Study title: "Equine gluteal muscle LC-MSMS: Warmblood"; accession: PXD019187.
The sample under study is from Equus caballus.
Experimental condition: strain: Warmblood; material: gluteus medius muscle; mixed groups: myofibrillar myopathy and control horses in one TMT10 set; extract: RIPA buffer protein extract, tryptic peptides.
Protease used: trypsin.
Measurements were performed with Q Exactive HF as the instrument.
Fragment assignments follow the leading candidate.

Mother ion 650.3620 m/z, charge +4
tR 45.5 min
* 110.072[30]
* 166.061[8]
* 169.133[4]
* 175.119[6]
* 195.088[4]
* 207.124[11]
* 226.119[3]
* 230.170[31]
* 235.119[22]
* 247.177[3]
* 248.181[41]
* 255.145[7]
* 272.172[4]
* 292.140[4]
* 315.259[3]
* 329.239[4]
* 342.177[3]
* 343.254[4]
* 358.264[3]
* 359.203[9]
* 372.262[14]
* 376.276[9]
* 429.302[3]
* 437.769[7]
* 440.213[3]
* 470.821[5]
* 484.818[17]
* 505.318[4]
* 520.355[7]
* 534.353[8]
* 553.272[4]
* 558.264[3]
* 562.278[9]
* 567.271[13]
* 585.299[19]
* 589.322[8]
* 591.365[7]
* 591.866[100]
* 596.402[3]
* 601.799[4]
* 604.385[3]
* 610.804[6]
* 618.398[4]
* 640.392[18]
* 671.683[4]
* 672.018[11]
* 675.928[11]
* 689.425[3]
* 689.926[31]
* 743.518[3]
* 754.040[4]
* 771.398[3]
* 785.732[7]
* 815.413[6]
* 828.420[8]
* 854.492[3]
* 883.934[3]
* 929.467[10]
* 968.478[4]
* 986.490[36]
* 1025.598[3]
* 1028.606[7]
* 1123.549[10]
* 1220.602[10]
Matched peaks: y1 +R = 175.119; y2 +P = 272.172; y3 +S = 359.203; y5 +PE = 585.299; y7 +SV = 771.398; y8 +G = 828.420; y9 +T = 929.467; y10 +G = 986.490; y11 +H = 1123.549; y11++ = 562.278; y12 +P = 1220.602; y12++ = 610.804; b1 +(+229.16)-V = 329.239; b3 +GK(+229.16) = 743.518; b3++ = 372.262; b5++ +PQ = 484.818; b6++ +V = 534.353; b7++ +D = 591.866; b8++ +P = 640.392; b9++ +V = 689.926; y2-NH3 = 255.145; y3-NH3 = 342.177; y10-H2O = 968.478; y11-H2O++ = 553.272; y12-H2O++ = 601.799; a2 = 358.264; internal HG = 195.088; internal PH-CO = 207.124; internal PQ = 226.119; internal PH = 235.119; internal PHG = 292.140; internal PQVD = 440.213; imm H = 110.072; intact tag = 230.170
Rank 1: (+229.16)-VGK(+229.16)PQVDPVPHGTGSVPESPR (99%)
Mods: a TMT 6/10/11-plex tag on the N-terminus and a TMT 6/10/11-plex tag on K3; Backbone bonds with an ion: 16 of 20; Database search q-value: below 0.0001; Order taken from the database: G2-K3, P4-Q5, S15-V16, P17-E18